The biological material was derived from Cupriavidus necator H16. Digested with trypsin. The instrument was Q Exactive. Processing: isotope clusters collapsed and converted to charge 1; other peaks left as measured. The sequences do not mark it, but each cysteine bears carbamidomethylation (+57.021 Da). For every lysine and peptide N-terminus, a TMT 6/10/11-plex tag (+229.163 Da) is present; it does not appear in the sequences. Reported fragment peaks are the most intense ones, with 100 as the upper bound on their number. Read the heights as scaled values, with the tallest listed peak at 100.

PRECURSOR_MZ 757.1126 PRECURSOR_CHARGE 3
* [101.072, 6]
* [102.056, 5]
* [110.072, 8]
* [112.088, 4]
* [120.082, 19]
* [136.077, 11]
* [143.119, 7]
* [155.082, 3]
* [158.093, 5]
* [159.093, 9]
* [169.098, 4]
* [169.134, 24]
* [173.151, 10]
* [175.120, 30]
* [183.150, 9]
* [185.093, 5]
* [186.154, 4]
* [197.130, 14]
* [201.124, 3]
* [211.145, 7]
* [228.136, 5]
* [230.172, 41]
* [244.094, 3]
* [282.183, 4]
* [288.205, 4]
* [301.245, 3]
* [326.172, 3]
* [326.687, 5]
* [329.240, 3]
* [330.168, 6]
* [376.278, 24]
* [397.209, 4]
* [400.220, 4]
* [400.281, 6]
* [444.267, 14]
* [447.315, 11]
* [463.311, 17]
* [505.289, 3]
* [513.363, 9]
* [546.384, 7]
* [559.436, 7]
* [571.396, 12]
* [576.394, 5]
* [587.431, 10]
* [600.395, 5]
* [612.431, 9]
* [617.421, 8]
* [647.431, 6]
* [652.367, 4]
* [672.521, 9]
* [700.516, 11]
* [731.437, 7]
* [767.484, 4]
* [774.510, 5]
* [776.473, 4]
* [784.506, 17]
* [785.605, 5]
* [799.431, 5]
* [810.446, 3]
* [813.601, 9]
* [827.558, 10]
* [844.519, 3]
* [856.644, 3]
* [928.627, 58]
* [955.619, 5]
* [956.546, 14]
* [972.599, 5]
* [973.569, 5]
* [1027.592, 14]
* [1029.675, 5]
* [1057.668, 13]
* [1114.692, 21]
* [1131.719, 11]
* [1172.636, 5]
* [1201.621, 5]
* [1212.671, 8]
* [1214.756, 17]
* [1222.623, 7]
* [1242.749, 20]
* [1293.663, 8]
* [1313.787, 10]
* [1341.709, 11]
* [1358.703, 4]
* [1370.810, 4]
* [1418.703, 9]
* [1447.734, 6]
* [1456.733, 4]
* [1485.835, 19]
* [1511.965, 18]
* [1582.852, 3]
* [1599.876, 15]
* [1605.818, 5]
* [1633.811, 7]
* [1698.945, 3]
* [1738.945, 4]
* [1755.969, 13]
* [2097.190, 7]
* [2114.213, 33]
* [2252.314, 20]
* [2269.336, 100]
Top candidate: KLLDQ[Deamidated]GQAGDNVGLLLR
Confidence: 0.99
Modifications: deamidation on Q5
Molecular formula: C94[13C]8H175N25[15N]2O30
Calculated mass: 2268.3207 Da
Precursor mass error: -2.1 ppm
Matched intensity: 51%
Organism: Cupriavidus necator
Neutral mass: 2268.316 Da
Order not shown by the fragments: none
Assignments:
| m/z | ion |
|---|---|
| 101.072 | Q immonium |
| 112.088 | R-NH3 immonium |
| 158.093 | y_1-NH3 |
| 175.120 | y_1 |
| 230.172 | tag ion |
| 244.094 | internal-AGD |
| 288.205 | y_2 |
| 505.289 | y_10-H2O^2+ |
| 559.436 | a_1 |
| 571.396 | y_5 |
| 587.431 | b_1 |
| 672.521 | a_2 |
| 700.516 | b_2 |
| 767.484 | y_7-NH3 |
| 784.506 | y_7 |
| 785.605 | a_3 |
| 813.601 | b_3 |
| 928.627 | b_4 |
| 956.546 | y_9 |
| 1027.592 | y_10 |
| 1029.675 | a_5 |
| 1057.668 | b_5 |
| 1114.692 | b_6 |
| 1212.671 | y_12 |
| 1214.756 | a_7 |
| 1242.749 | b_7 |
| 1313.787 | b_8 |
| 1341.709 | y_13 |
| 1370.810 | b_9 |
| 1456.733 | y_14 |
| 1485.835 | b_10 |
| 1582.852 | b_11-NH3 |
| 1599.876 | b_11 |
| 1698.945 | b_12 |
| 1738.945 | b_13-NH3 |
| 1755.969 | b_13 |
| 2269.336 | precursor |